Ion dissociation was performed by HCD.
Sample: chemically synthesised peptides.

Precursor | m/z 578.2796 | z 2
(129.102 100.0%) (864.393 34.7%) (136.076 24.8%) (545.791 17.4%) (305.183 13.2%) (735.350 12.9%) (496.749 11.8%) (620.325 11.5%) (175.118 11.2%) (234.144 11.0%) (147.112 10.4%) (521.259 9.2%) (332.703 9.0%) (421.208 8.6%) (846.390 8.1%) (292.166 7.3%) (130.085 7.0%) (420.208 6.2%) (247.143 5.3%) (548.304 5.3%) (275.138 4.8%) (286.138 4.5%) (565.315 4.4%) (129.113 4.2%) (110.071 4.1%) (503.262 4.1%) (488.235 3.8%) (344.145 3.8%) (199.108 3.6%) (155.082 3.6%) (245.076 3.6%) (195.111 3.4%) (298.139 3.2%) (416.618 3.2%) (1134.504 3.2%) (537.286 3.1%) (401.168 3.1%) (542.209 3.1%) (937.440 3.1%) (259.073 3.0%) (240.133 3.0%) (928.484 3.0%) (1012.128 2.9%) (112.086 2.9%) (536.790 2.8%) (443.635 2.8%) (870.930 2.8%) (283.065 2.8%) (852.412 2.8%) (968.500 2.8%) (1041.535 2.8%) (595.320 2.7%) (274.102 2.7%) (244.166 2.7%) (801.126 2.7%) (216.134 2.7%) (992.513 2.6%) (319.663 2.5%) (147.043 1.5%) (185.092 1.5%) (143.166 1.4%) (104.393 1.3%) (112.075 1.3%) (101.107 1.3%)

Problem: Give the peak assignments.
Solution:
* 129.102 = y1-H2O
* 864.393 = y8
* 136.076 = imm. Y
* 305.183 = y3
* 735.350 = y7
* 496.749 = y9^2
* 620.325 = y6
* 234.144 = y2
* 147.112 = y1
* 521.259 = y5
* 421.208 = b3
* 846.390 = y8-H2O
* 292.166 = b2
* 130.085 = y1-NH3
* 420.208 = y4
* 275.138 = b2-NH3
* 488.235 = y9-NH3^2
* 344.145 = internal EDV
* 245.076 = internal ED
* 274.102 = internal DAS
* 216.134 = y2-H2O
* 101.107 = imm. K

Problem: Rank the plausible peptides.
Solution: YKEDVTDASK
Probability: 99%

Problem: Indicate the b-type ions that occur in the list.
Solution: b2 and b3.